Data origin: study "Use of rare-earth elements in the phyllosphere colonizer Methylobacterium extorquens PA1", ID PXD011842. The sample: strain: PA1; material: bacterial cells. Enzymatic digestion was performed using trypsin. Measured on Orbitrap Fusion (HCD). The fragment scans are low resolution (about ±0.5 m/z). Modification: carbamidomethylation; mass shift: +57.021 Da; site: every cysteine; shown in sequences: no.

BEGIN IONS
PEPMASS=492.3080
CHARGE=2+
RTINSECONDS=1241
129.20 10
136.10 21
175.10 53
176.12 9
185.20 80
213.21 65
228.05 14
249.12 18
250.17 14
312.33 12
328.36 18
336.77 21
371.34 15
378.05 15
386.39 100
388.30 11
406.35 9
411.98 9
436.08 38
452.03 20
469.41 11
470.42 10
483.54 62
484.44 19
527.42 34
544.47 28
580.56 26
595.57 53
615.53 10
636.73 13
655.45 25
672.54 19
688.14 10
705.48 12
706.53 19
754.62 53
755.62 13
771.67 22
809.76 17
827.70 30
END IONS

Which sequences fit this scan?
LVVQGVGRR
Certainty: secure

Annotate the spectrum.
386.39: y7++; 185.20: a2+; 213.21: b2+; 483.54: p-H2O++; 175.10: y1+; 436.08: y8++; 544.47: y5+; 655.45: y6-NH3+; 771.67: y7+; 336.77: y6++; 672.54: y6+; 809.76: b8+; 371.34: y3-NH3+; 312.33: b3+; 388.30: y3+

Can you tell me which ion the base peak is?
The peak at m/z 386.39 is the ion y7++, which here means the last 7 residues (VQGVGRR), charge 2+.

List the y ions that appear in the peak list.
y1, y3, y5, y6, y7 and y8.